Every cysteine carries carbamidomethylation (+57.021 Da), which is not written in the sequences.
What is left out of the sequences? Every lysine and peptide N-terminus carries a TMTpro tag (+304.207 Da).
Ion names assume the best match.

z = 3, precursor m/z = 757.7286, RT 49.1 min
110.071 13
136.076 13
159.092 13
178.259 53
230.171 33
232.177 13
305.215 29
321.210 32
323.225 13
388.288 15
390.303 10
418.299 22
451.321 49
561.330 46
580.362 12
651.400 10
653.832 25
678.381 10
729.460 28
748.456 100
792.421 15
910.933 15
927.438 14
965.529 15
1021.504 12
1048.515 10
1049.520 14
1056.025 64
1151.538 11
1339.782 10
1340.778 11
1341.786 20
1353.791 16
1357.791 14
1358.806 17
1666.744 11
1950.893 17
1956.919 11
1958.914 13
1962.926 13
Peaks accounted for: y1 at 451.321, tag ion at 305.215, b8++ at 653.832, b1 at 418.299, b13++ at 910.933, y6 at 965.529, b4 at 792.421, y13++ at 927.438, W immonium at 159.092, y2 at 580.362, b3 at 678.381, a1 at 390.303, y3 at 651.400
Assignment: LMENGRWDEANAEK, confident
Monoisotopic mass: 2270.1611 Da | Mass error: +1.3 ppm | Matched intensity: 28%

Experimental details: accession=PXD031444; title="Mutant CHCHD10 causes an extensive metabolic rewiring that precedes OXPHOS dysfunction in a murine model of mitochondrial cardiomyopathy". Taxonomy: Mus musculus. Experimental condition: material: heart. Proteins were cut into peptides with trypsin. Mass spectrometer: Orbitrap Fusion Lumos. Fragmentation method: HCD.